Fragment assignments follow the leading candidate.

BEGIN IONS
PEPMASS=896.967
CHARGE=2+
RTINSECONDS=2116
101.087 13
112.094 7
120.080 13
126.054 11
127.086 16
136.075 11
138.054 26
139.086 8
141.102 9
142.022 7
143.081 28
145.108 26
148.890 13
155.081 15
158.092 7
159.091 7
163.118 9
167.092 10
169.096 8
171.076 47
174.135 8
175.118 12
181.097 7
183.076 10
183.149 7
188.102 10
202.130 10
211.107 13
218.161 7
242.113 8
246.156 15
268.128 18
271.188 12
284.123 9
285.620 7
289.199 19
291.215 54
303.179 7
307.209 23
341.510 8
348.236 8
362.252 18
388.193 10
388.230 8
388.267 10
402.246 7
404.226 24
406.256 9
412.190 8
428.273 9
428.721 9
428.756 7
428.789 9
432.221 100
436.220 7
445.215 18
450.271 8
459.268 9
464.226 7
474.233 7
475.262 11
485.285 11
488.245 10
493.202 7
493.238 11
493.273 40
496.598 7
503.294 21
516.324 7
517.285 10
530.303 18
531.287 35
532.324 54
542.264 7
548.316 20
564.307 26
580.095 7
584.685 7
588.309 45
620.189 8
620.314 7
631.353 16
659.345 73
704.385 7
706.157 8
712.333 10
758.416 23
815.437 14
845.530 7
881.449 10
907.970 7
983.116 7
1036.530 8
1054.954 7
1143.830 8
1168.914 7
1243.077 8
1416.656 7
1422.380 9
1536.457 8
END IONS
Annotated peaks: no ion series assigned
Shortlist: unassigned
Measured neutral mass: 1791.919 Da

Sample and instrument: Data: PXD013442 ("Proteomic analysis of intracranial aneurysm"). The sample derives from Homo sapiens. Recorded for this sample: material: brain vessel tissue; groups in itraq mix: control and three intracranial aneurysm subgroups (pooled). Protease: trypsin. MS instrument: LTQ Orbitrap | fragmentation: HCD.